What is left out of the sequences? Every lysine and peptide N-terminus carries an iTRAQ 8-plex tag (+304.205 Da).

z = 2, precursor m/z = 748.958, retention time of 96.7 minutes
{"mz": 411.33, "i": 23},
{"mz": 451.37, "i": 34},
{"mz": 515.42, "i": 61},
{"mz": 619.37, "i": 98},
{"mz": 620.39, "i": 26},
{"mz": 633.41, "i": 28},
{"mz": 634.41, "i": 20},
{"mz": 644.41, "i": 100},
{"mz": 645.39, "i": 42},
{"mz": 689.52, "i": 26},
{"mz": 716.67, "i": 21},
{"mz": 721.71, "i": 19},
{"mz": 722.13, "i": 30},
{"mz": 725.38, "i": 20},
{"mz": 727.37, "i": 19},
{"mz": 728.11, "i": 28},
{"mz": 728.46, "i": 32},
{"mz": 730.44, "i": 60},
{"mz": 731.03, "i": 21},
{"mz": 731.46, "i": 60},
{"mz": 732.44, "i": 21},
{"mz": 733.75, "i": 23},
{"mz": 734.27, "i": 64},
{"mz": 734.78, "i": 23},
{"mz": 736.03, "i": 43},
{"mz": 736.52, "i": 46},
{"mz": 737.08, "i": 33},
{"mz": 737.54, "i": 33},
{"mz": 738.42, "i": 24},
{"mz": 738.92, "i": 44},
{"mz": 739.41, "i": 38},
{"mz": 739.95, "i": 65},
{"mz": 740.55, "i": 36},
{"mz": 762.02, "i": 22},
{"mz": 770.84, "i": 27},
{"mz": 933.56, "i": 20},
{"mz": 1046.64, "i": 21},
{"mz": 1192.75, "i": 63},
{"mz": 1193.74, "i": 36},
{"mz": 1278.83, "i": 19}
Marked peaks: y1 451.37, precursor-H2O 2+ 739.95, b6 933.56, b7 1046.64
Proposed peptides:
1. GSELELLK (85%)
Calculated mass: 1495.9071 Da | Intensity explained: 10% | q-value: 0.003 | Protein: E3 ubiquitin-protein ligase TRIM21 (Trim21, D4ACF2) | Protein positions: 251-258 | Neutral mass: 1495.901 Da | Order not shown by the fragments: G1-L6

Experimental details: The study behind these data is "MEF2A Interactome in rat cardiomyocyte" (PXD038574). The analysed material came from Rattus norvegicus. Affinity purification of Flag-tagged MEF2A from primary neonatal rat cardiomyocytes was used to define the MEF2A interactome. Conditions of this sample: strain: Sprague Dawley; material: primary neonatal cardiomyocytes; treatment: anti-Flag immunoprecipitation; medium: DMEM/F12 with 10% fetal bovine serum; mixed conditions: 3 Flag-MEF2A transfected and 3 non-transfected control IPs. The digestion used trypsin. Setup: Orbitrap Fusion, CID. Fragment tolerance: 0.5 m/z.